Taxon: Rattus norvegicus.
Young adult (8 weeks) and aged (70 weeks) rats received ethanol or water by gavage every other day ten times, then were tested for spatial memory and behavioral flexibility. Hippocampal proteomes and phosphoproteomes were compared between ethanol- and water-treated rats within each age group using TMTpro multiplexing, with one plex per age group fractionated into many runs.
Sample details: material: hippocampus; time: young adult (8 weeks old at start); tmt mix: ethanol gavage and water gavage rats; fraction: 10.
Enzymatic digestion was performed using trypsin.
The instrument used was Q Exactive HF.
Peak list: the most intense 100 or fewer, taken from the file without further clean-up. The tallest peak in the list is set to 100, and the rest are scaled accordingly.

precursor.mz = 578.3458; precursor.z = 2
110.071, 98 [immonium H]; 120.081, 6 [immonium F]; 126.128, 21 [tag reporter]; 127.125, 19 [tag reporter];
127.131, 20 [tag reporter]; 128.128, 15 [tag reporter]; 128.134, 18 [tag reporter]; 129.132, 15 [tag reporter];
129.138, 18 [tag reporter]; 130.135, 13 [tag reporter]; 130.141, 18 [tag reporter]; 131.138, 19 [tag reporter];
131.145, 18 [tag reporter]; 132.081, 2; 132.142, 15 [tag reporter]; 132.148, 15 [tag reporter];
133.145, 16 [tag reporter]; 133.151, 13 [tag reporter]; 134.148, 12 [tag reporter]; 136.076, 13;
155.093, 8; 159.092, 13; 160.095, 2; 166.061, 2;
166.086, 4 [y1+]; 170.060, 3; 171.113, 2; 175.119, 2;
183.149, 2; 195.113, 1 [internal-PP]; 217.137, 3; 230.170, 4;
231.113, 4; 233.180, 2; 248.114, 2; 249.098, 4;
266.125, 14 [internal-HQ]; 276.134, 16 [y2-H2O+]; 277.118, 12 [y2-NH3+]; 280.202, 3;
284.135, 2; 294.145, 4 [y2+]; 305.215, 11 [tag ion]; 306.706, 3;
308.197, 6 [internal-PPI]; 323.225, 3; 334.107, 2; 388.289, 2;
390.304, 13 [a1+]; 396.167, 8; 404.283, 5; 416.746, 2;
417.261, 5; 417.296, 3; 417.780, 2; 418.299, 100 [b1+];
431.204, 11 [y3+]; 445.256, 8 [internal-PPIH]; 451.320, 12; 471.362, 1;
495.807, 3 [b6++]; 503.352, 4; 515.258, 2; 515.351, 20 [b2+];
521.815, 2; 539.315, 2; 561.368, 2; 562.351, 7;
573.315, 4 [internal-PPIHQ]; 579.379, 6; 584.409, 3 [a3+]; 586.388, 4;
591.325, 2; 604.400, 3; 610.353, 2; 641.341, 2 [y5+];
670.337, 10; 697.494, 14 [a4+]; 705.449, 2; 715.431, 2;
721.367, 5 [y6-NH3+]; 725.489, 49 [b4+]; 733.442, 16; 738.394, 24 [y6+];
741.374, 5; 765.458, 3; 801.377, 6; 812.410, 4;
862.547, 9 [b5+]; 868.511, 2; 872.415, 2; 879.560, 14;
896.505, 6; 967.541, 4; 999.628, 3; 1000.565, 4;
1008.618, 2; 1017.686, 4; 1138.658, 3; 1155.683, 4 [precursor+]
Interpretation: (tmtpro)-LPPIHQF
Conf.: 0.98
Molecular formula: C50[13C]7H87N11[15N]2O12 | Monoisotopic mass: 1154.6773 Da | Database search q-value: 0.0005 | Precursor neutral mass: 1154.677 Da